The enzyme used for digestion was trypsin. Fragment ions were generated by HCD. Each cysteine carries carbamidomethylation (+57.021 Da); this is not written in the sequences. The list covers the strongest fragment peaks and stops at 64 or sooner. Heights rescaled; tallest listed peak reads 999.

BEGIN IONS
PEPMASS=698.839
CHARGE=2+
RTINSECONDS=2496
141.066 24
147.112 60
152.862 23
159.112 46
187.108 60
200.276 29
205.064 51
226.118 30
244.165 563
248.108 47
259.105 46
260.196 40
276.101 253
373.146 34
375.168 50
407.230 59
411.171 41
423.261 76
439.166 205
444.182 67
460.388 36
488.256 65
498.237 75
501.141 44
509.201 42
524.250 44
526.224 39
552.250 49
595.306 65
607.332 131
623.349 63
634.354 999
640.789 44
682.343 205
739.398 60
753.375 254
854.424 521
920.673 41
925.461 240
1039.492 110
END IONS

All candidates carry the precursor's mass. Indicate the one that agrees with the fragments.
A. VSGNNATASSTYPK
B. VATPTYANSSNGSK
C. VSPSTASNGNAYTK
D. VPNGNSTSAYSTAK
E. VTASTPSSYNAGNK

Answer: A

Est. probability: 0.99
Peak annotations: 147.112 is y1 | 159.112 is a2 | 187.108 is b2 | 226.118 is b3-H2O | 244.165 is y2 | 259.105 is internal SGN | 373.146 is internal SGNN | 407.230 is y3 | 526.224 is b6-NH3 | 595.306 is y5 | 640.789 is y13-NH3²⁺ | 682.343 is y6 | 753.375 is y7 | 854.424 is y8 | 925.461 is y9